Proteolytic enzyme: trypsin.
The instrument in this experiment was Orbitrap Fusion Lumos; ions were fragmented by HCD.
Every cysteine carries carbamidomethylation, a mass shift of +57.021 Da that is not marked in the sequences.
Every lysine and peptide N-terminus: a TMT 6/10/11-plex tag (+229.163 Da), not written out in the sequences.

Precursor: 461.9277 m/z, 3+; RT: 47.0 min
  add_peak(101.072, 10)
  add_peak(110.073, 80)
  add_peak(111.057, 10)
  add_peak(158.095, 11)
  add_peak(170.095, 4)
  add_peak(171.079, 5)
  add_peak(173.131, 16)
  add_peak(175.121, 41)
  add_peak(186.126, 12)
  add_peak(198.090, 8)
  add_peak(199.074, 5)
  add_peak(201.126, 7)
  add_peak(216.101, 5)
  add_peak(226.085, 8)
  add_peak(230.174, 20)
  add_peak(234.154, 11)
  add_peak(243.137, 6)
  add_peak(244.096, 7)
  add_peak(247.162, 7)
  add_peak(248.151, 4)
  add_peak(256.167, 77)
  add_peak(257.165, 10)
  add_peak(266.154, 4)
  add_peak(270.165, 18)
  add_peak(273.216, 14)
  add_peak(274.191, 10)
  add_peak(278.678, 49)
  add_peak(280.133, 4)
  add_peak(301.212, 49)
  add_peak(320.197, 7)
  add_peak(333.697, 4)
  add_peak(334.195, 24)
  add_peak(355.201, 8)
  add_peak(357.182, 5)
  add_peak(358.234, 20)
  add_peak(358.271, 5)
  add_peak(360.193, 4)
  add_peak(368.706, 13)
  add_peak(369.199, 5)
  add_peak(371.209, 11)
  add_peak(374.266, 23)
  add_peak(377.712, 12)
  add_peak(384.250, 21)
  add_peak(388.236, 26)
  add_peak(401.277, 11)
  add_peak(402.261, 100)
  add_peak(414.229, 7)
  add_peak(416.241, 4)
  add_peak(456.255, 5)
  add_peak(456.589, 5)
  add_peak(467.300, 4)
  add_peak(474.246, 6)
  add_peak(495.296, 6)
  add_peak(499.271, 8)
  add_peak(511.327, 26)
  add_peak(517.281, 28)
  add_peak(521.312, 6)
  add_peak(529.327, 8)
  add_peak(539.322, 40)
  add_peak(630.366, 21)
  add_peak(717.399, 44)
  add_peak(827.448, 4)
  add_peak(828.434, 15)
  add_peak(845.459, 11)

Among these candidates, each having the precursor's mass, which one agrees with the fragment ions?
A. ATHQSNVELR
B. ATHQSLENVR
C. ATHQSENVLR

Choice B, ATHQSLENVR. Series b and y, matched ions: 10 for A, 13 for B and 10 for C.

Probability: 99%
Annotation: {"101.072": "imm. Q", "110.073": "imm. H", "158.095": "y1-NH3", "173.131": "internal-SL-CO", "175.121": "y1", "198.090": "internal-QS-H2O", "201.126": "internal-SL", "216.101": "internal-QS", "226.085": "internal-EN-H2O", "230.174": "cleaved tag", "243.137": "internal-LE", "244.096": "internal-EN", "257.165": "y2-NH3", "270.165": "b3++", "273.216": "a1", "274.191": "y2", "301.212": "b1", "334.195": "b4++", "357.182": "internal-LEN", "368.706": "b5-H2O++", "369.199": "b5-NH3++", "371.209": "y3-NH3", "374.266": "a2", "377.712": "b5++", "384.250": "b2-H2O", "388.236": "y3", "402.261": "b2", "414.229": "y7-H2O++", "456.255": "precursor-NH3+++", "456.589": "precursor-NH3+++ 13C", "499.271": "y4-H2O", "511.327": "a3", "517.281": "y4", "521.312": "b3-H2O", "539.322": "b3", "630.366": "y5", "717.399": "y6", "827.448": "y7-H2O", "828.434": "y7-NH3", "845.459": "y7"}